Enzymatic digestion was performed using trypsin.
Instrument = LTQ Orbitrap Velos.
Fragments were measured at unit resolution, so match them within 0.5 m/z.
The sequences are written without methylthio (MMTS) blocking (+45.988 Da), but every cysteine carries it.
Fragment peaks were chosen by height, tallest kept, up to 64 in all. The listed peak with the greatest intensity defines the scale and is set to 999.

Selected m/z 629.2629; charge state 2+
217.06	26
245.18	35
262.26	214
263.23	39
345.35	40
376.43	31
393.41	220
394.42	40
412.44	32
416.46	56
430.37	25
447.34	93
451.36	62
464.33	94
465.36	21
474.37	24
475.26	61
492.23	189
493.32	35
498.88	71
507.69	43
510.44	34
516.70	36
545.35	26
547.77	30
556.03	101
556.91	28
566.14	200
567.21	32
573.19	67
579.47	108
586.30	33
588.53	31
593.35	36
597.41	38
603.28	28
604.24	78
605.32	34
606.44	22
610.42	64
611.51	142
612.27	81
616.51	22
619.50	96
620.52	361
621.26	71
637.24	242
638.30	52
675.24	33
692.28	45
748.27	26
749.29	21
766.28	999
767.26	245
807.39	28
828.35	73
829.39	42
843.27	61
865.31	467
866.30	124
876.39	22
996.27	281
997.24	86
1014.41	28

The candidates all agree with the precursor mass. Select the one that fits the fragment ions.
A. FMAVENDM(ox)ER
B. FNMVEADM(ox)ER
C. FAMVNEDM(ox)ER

Final answer: B, FNMVEADM(ox)ER. b and y ions matched: 5 for A, 14 for B and 5 for C.

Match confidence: confident
Annotation: {"y_6": 766.28, "y_7": 865.31, "parent-H2O++": 620.52, "y_8": 996.27, "y_6 M+1": 767.26, "y_5": 637.24, "b_2": 262.26, "y_4": 566.14, "b_4": 492.23, "y_7 M+1": 866.30, "y_9++": 556.03, "a_4": 464.33, "y_8 M+1": 997.24, "b_5-NH3": 604.24, "b_5": 621.26, "b_4-NH3": 475.26, "y_5 M+1": 638.30, "b_6": 692.28, "b_4 M+1": 493.32, "b_2-NH3": 245.18, "b_5-NH3 M+1": 605.32, "b_6-NH3": 675.24, "y_4 M+1": 567.21, "b_5-H2O": 603.28, "b_7": 807.39, "y_6-H2O": 748.27}